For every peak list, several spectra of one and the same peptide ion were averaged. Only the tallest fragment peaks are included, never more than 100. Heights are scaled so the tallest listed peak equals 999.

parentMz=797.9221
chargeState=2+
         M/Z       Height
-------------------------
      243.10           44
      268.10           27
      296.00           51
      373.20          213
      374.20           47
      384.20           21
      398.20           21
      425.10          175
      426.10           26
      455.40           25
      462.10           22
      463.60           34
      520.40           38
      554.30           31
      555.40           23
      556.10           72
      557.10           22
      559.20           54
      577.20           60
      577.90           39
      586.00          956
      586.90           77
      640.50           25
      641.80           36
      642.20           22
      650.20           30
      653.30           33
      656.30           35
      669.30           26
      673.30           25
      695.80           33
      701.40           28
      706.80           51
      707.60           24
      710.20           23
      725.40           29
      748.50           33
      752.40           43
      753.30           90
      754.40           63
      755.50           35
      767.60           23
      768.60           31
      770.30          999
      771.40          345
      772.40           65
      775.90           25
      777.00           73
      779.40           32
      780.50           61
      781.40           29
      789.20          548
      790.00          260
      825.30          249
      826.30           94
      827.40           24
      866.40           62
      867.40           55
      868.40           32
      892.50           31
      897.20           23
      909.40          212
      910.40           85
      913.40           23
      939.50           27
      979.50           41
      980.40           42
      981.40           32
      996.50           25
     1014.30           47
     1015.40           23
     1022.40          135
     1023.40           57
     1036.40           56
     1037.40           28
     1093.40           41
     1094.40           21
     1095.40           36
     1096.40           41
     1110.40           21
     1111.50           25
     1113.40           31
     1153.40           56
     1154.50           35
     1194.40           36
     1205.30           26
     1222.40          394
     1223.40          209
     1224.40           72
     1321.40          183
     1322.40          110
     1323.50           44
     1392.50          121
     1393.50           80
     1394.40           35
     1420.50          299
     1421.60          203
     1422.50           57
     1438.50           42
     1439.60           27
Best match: Q[-17.0265]AIEMLRPNGEVVR 99%
Calculated monoisotopic mass: 1593.8297 Da; Taxon: Escherichia coli; Order taken from the database: Q1-I3
Interpreted peaks: a3 (268.10); b3 (296.00); y3 (373.20); y3 M+1 (374.20); b4 (425.10); b4 M+1 (426.10); b5 (556.10); b5 M+1 (557.10); y5 (559.20); y10^2 (586.00); y6-NH3 (656.30); b6 (669.30); y6 (673.30); y7-NH3 (753.30); y7 (770.30); y7 M+1 (771.40); precursor-H2O^2 (789.20); b7 (825.30); b7 M+1 (826.30); y8-NH3 (909.40); y8-NH3 M+1 (910.40); y9-NH3 (1022.40); y9-NH3 M+1 (1023.40); b9 (1036.40); b9 M+1 (1037.40); b10 (1093.40); b10 M+1 (1094.40); b11 (1222.40); b11 M+1 (1223.40); b12 (1321.40); b12 M+1 (1322.40); b13 (1420.50); b13 M+1 (1421.60)

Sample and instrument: The biological material was derived from Escherichia coli. The fragmentation method was CID. MS2 resolution: low (0.5 m/z tolerance).